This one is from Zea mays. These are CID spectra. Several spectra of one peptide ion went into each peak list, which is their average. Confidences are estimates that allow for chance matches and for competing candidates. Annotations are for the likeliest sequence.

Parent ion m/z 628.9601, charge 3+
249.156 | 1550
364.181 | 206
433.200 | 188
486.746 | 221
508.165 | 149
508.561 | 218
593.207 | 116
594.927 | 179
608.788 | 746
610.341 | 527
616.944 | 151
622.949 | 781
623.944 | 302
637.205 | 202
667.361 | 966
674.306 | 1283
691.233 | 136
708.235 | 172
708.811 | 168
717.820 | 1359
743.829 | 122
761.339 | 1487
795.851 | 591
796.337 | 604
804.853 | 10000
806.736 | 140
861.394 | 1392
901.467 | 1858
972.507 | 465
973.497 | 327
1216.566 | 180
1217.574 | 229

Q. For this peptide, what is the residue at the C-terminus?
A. Arginine (R)

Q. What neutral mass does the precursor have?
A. Result 1883.858 Da; calc: (m/z − 1.00728) × 3.

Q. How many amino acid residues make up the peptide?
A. It has 17 residues.

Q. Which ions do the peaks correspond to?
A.
y5+ 610.341
y6+ +G 667.361
y8+ +PH 901.467
y9+ +A 972.507
y9++ 486.746
y11+ +DE 1216.566
y11++ 608.788
y12++ +M 674.306
y13++ +S 717.820
y14++ +S 761.339
y15++ +S 804.853
y16++ +L 861.394
b3+ +YLS 364.181
y13-H2O++ 708.811
y15-H2O++ 795.851
y15-NH3++ 796.337
b4-H2O+ 433.200
a2+ 249.156
parent-H2O+++ 622.949
y9+ isotope 973.497
y11+ isotope 1217.574

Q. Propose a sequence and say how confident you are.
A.
1) YLSSSMDEAPHGHLGQR | almost certain, 99%

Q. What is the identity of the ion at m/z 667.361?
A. m/z 667.361 is due to y6+, that is, the last 6 residues (GHLGQR), charge 1+.

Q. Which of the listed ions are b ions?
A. b3.

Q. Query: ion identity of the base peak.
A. Peak at m/z 804.853, assigned y15++: the last 15 residues (SSSMDEAPHGHLGQR), charge 2+.

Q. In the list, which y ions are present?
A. y5, y6, y8, y9, y11, y12, y13, y14, y15 and y16.